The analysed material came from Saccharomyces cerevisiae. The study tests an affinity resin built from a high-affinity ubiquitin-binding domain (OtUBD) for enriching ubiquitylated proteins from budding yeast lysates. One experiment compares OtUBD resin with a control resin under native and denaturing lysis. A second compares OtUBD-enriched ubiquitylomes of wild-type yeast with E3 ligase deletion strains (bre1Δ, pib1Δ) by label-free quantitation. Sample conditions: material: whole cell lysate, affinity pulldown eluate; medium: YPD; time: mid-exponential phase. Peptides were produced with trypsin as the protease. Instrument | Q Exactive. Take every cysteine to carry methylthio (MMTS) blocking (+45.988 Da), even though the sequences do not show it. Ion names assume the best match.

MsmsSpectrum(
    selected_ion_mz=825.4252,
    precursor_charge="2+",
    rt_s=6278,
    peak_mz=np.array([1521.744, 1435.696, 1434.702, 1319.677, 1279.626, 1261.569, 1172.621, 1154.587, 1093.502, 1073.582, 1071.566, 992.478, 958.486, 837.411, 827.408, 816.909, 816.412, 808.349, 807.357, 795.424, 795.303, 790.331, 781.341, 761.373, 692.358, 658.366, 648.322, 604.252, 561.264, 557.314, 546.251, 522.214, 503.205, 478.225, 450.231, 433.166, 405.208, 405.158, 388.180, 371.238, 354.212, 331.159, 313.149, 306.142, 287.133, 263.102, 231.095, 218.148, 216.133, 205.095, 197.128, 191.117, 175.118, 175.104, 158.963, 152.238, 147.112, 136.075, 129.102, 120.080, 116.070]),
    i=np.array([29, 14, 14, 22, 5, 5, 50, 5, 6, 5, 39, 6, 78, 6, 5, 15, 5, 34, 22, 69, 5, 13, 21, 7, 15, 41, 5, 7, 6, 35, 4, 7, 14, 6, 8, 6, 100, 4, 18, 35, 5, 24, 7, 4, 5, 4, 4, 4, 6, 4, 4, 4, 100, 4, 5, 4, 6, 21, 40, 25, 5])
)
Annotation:
175.118 → y1 +R
371.238 → y3 +PV
557.314 → y4 +W
658.366 → y5 +T
795.424 → y6 +H
958.486 → y7 +Y
1071.566 → y8 +L
1172.621 → y9 +T
1319.677 → y10 +F
1434.702 → y11 +D
1521.744 → y12 +S
761.373 → y12^2
216.133 → b2 +KS
331.159 → b3 +D
478.225 → b4 +F
692.358 → b6 +TL
992.478 → b8 +YH
354.212 → y3-NH3
313.149 → b3-H2O
561.264 → b5-H2O
837.411 → b7-H2O
450.231 → a4
816.412 → precursor-H2O^2
816.909 → precursor-NH3^2
197.128 → internal PV
263.102 → internal DF
120.080 → immonium F
136.075 → immonium Y
1435.696 → y11 iso1
Plausible peptides:
1) KSDFTLYHTWPVR (prob. 99%)
Modified residues: none
Chemical formula: C78H112N20O20
Mass error: -0.2 ppm
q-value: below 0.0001
Protein match: V-type proton ATPase catalytic subunit A (VMA1, P17255)
Protein positions: 207-219
Neutral mass: 1648.836 Da